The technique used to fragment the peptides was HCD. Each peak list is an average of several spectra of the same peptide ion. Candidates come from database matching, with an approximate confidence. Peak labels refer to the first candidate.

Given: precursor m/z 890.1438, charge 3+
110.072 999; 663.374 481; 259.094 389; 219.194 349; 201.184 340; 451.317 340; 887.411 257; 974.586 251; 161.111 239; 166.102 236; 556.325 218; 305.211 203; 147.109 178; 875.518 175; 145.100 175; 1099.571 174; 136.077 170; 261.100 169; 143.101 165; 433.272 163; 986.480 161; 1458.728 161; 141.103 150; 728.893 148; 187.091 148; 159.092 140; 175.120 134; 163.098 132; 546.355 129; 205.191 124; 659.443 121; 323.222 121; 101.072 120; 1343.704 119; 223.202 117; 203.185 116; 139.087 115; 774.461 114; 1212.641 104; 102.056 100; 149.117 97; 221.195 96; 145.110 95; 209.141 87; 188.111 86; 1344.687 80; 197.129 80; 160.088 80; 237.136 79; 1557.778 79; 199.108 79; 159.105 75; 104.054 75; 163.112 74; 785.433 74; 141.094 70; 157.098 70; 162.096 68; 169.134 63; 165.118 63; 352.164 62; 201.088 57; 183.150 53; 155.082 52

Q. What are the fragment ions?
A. y_7 887.411, y_8 986.480, y_9 1099.571, y_10 1212.641, y_11 1343.704, y_12 1458.728, y_13 1557.778, b_1 433.272, b_2 546.355, b_3 659.443, b_4 774.461, b_5 875.518, b_6 974.586, b_7++ 556.325, b_9++ 663.374, b_10++ 728.893, b_11++ 785.433, y_2-H2O 259.094, int VP-CO 169.134, int VP 197.129, int VH-CO 209.141, int VH 237.136, int HVD 352.164, immonium Q 101.072, immonium E 102.056, immonium M 104.054, immonium H 110.072, tag ion 305.211, y_11 isotope 1344.687

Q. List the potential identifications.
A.
1) (itraq8)-QLIN(deam)TVHVDMLIVPLRDEEE, probability 0.99

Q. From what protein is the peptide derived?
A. Universal stress protein A (uspA, P0AED0), residues 125 to 144.

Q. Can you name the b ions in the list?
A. b1, b2, b3, b4, b5, b6, b7, b9, b10 and b11.